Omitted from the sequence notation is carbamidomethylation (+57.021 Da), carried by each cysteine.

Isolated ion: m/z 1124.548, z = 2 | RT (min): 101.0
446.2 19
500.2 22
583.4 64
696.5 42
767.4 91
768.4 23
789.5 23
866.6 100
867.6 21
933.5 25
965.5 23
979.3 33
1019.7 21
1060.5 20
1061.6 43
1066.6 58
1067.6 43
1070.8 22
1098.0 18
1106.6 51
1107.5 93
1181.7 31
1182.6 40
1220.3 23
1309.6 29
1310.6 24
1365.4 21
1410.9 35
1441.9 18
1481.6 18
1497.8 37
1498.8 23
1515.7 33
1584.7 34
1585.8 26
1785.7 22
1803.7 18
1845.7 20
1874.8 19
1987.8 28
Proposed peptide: NCQGGFSSTQDTVVALHALSR (prob. 99%)
Modifications: only the fixed ones
Formula: C93H150N30O33S
Calculated mass: 2247.0702 Da
Share of listed intensity explained: 64%
Backbone bonds with an ion: 12 of 20
From protein: Alpha-2-macroglobulin (A2M, Q7SIH1)
Residues: 1280-1300
Taxon: Bos taurus
Precursor neutral mass: 2247.081 Da
Termini: one end was not made by the enzyme
Fragment ions: y4 at 446.2 | b5-NH3 at 500.2 | y5 at 583.4 | y6 at 696.5 | y7 at 767.4 | y7 isotope at 768.4 | y8 at 866.6 | y8 isotope at 867.6 | y9 at 965.5 | y10 at 1066.6 | y10 isotope at 1067.6 | y11 at 1181.7 | b11 at 1182.6 | y12 at 1309.6 | y12 isotope at 1310.6 | b13-NH3 at 1365.4 | y13 at 1410.9 | b14 at 1481.6 | y14 at 1497.8 | y14 isotope at 1498.8 | y15 at 1584.7 | y15 isotope at 1585.8 | b17-NH3 at 1785.7 | y18 or a18 at 1845.7

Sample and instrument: Material from Canis lupus familiaris was analysed. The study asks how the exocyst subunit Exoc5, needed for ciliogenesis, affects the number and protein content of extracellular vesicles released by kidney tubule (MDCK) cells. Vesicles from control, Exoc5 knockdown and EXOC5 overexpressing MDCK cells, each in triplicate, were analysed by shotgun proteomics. Recorded for this sample: strain: MDCK; material: extracellular vesicles from conditioned medium; medium: MEM with 5% exosome-depleted FBS; extract: ultracentrifugation pellet, tryptic digest. Digestion of the proteins employed trypsin. Acquisition instrument: LTQ Orbitrap Elite. Fragment masses are of low resolution, good to about 0.5 m/z.